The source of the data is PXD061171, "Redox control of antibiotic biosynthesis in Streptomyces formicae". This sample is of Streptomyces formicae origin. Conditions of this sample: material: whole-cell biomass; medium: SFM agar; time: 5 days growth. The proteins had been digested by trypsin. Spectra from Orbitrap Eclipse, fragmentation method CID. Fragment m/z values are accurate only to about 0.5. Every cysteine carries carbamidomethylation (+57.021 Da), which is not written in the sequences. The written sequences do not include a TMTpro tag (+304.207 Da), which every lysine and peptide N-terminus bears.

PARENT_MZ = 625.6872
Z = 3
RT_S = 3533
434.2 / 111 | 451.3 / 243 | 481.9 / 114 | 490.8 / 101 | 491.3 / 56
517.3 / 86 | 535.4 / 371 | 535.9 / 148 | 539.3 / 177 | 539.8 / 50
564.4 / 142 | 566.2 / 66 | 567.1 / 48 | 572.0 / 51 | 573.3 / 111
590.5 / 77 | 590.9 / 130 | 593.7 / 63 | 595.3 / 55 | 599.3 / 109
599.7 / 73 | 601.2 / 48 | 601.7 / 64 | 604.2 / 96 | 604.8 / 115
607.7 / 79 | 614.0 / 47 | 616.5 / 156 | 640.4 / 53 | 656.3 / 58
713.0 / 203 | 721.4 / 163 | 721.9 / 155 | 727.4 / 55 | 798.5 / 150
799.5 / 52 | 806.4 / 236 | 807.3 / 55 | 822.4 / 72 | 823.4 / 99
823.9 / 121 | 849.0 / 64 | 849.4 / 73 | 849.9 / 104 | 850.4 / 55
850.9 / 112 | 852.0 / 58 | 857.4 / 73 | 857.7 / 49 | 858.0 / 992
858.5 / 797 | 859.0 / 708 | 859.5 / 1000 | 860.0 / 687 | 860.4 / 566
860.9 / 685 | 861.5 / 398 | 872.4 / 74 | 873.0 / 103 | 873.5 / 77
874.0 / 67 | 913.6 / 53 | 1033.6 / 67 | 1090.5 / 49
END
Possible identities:
1) EGLSDRDAYLK (99%)
Formula: C70[13C]14H137N17[15N]4O26 | Mass error: +0.2 ppm | Intensity explained: 20% | Bond coverage: 8 of 10 | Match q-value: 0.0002 | Source protein: Terpene synthase (KY5_0684, A0A291Q279) | Position in protein: 369-379 | Organism: Streptomyces formicae | Stretches of unproven order: L3-D5
Ion assignments: 451.3 -> y1, 564.4 -> y2, 727.4 -> y3, 798.5 -> y4, 913.6 -> y5, 535.4 -> y6^2+, 721.4 -> y10^2+, 434.2 -> b1, 491.3 -> b2, 806.4 -> b5, 481.9 -> b6^2+, 539.3 -> b7^2+, 656.3 -> b9^2+, 713.0 -> b10^2+, 799.5 -> y4 M+1, 807.3 -> b5 M+1